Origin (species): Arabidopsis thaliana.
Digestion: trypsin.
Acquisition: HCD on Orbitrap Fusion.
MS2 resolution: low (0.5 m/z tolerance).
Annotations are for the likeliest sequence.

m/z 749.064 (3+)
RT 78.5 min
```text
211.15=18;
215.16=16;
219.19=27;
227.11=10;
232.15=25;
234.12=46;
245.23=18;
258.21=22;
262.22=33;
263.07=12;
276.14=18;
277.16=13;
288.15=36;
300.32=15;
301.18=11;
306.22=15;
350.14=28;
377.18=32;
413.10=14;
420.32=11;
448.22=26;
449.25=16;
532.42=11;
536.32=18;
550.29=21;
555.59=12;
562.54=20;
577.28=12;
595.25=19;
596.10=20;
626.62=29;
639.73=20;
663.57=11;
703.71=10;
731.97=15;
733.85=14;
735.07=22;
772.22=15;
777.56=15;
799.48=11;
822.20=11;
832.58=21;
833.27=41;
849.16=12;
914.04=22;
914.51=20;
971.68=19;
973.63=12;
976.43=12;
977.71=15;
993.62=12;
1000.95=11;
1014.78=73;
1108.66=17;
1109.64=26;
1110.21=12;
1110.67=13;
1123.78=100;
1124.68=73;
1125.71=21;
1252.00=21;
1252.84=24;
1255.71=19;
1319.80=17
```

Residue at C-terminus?
K, lysine.

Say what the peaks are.
276.14 [y2 +EK], 536.32 [y4 +FI], 1123.78 [y9], 1252.00 [y10 +K], 626.62 [y10^2], 832.58 [y14^2], 555.59 [y14^3], 914.04 [y15^2 +Y], 219.19 [b2 +AF], 306.22 [b3 +S], 258.21 [y2-H2O], 288.15 [b3-H2O], 1124.68 [y9 13C]

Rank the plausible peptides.
AFSLYADLLKPEVFDFIEK
Assignment confidence: firm, 98%

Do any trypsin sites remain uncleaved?
Count: 0.

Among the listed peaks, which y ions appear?
y2, y4, y9, y10, y14 and y15.